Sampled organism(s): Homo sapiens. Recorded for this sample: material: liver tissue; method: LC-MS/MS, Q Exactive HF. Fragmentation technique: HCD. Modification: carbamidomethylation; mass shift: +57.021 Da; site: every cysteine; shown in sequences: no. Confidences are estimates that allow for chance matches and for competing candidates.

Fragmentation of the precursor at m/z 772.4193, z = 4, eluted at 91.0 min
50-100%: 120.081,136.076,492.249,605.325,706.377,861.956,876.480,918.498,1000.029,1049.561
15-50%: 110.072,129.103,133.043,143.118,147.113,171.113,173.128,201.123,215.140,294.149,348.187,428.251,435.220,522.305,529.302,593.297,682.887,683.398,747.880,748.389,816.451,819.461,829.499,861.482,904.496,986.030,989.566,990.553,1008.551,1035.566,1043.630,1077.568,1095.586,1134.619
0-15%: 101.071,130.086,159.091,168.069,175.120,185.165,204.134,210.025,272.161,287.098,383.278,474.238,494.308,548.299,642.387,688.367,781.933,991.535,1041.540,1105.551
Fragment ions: [(147.113, "y1"), (204.134, "y2"), (348.187, "y4"), (435.220, "y5"), (548.299, "y6"), (605.325, "y7"), (706.377, "y8"), (819.461, "y9"), (876.480, "y10"), (989.566, "y11"), (383.278, "b3"), (682.887, "b11 2+"), (781.933, "b13 2+"), (861.956, "b14 2+"), (918.498, "b15 2+"), (1000.029, "b16 2+"), (1049.561, "b17 2+"), (1134.619, "b19 2+"), (129.103, "y1-H2O"), (130.086, "y1-NH3"), (688.367, "y8-H2O"), (1008.551, "b8-NH3"), (143.118, "int. IG-CO"), (171.113, "int. IG"), (173.128, "int. IS-CO"), (201.123, "int. IS"), (215.140, "int. LT"), (272.161, "int. GLT"), (133.043, "imm. C(cam)"), (136.076, "imm. Y")]
Best candidate: LLRPPYERPELPTCLYVIGLTGISGSGK
Chance of being right: 0.90
Protein match: Bifunctional coenzyme A synthase (COASY, Q13057) | Organism: Homo sapiens | Observed mass: 3085.648 Da